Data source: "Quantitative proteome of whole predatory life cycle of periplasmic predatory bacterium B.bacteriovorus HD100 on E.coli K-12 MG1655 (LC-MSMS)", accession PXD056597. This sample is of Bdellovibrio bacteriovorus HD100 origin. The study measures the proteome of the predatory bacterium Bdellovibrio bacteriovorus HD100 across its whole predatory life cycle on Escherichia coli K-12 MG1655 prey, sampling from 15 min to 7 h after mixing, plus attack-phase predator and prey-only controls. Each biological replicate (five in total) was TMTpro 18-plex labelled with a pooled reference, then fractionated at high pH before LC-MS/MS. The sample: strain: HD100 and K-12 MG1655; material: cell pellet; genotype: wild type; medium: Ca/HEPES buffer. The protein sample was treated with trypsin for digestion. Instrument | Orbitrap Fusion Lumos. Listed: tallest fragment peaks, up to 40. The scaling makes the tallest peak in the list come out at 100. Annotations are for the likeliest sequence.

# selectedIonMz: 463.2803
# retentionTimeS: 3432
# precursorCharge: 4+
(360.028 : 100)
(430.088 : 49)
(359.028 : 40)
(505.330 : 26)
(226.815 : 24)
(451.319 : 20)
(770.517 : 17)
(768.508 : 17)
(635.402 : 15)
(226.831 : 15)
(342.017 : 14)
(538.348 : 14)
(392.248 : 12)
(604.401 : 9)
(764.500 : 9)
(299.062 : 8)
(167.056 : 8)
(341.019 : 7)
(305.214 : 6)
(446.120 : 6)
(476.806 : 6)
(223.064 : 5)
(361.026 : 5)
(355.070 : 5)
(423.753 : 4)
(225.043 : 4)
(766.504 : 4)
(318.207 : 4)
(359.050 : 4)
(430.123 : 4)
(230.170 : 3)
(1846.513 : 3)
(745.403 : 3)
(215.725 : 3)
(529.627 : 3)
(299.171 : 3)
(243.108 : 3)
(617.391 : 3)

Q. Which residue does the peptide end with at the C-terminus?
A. Lysine (K)

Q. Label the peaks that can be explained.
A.
y1 +K(+304.21)	451.319
y2 +S	538.348
y3 +P	635.402
y3++	318.207
b1 +(+304.21)-S	392.248
b2 +L	505.330
b3 +V	604.401
y3-H2O	617.391
QAV internal	299.171
whole tag	305.214

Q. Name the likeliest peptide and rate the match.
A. (+304.21)-SLVNQAVQAPSK(+304.21)
Match probability: 0.99

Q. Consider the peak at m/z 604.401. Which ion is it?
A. The identity of the m/z 604.401 peak is b3: the first 3 residues (SLV), charge 1+.

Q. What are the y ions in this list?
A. y1, y2 and y3.